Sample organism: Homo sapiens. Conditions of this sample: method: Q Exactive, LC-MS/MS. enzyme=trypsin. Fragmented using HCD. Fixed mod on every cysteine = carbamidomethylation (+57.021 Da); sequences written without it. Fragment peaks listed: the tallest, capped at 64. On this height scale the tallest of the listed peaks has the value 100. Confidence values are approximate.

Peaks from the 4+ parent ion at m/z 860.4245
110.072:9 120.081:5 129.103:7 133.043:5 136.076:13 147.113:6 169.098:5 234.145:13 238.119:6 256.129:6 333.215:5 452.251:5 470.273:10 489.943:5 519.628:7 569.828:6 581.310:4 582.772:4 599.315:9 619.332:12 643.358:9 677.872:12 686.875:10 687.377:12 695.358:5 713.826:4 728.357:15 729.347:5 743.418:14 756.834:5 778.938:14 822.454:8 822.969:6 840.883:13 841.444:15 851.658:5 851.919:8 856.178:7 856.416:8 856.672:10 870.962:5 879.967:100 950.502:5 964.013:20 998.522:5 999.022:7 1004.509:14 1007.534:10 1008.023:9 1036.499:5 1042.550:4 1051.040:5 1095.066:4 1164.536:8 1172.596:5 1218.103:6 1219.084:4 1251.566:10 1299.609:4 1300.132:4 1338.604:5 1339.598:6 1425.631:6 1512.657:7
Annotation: 110.072: imm. H; 120.081: imm. F; 129.103: y1-H2O; 133.043: imm. C(cam); 136.076: imm. Y; 147.113: y1; 169.098: internal-PA; 234.145: y2; 238.119: internal-PAS-H2O; 256.129: internal-PAS; 333.215: y3; 470.273: y4; 519.628: b14+++; 569.828: b10++; 581.310: y5-H2O; 582.772: y9++; 599.315: y5; 619.332: b17+++; 643.358: b11++; 677.872: b12-H2O++; 686.875: b12++; 687.377: b12++ iso1; 728.357: y6; 743.418: b13++; 756.834: y13++; 778.938: b14++; 822.454: b15++; 840.883: y15++; 841.444: y7; 856.178: prec-NH3++++; 870.962: b16-H2O++; 879.967: b16++; 964.013: b18++; 998.522: b19-H2O++; 999.022: b19-NH3++; 1004.509: y8; 1007.534: b19++; 1051.040: b20++; 1164.536: y9; 1218.103: b23++; 1251.566: y10; 1299.609: b24++; 1338.604: y11; 1339.598: y11 iso1; 1425.631: y12; 1512.657: y13
Proposed sequence: RRLAQNALNTFSIASDPASSSSCYLEEHVSK [near certain]
Calculated mass: 3437.6634 Da
Species: Homo sapiens
Measured neutral mass: 3437.669 Da
Residues the ladder does not order: R1-T10